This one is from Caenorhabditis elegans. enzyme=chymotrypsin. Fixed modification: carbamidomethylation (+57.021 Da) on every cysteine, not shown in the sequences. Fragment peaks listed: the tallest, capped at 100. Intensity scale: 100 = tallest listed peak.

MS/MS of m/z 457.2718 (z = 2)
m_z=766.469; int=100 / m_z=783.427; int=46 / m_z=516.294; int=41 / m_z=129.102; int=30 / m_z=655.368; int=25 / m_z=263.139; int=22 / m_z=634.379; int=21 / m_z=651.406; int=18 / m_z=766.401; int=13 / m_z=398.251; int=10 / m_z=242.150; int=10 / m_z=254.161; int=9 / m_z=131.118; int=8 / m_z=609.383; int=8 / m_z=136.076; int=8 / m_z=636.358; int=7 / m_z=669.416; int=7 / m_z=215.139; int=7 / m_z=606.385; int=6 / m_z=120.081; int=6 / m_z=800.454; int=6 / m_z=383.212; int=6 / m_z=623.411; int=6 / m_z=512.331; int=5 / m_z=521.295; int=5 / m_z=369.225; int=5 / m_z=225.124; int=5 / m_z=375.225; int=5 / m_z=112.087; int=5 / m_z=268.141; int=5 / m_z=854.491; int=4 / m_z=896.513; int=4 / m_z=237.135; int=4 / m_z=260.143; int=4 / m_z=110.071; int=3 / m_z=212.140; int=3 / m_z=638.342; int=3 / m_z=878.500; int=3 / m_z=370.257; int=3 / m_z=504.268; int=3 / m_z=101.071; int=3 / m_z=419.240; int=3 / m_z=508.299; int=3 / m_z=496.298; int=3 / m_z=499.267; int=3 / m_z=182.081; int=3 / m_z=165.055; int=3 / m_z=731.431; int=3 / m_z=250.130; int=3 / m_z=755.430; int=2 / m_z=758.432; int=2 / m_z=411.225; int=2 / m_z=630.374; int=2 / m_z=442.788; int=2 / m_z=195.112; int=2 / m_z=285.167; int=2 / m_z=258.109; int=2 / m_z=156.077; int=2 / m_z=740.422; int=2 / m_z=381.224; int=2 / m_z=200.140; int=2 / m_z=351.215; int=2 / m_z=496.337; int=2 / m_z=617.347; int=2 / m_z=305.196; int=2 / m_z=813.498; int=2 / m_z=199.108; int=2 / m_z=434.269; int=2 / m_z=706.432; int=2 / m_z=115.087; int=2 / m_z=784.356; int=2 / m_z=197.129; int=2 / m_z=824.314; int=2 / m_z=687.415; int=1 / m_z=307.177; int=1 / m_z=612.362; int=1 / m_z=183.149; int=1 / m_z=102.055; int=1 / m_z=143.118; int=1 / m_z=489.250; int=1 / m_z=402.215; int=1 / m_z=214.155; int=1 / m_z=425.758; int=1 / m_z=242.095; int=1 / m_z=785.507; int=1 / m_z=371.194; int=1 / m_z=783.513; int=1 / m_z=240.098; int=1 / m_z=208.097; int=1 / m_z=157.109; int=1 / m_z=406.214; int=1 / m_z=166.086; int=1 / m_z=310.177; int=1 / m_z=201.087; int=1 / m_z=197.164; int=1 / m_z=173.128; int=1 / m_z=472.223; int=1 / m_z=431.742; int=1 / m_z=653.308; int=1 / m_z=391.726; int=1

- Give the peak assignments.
  m/z 166.09: y1
m/z 263.14: y2
m/z 419.24: y3
m/z 516.29: y4
m/z 800.45: y6
m/z 242.15: b2
m/z 398.25: b3
m/z 651.41: b5
m/z 402.22: y3-NH3
m/z 499.27: y4-NH3
m/z 655.37: y5-NH3
m/z 783.43: y6-NH3
m/z 225.12: b2-NH3
m/z 381.22: b3-NH3
m/z 634.38: b5-NH3
m/z 731.43: b6-NH3
m/z 214.16: a2
m/z 370.26: a3
m/z 623.41: a5
m/z 351.22: internal PRP
m/z 101.07: Imm-Q
m/z 112.09: Imm-R-NH3
m/z 120.08: Imm-F

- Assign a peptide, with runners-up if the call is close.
  #1 IQRPRPF, probability 99%

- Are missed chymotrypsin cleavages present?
  None.

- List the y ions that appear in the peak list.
  y1, y2, y3, y4 and y6.

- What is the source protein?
  Secreted protein (perm-2, O44145), residues 123 to 129.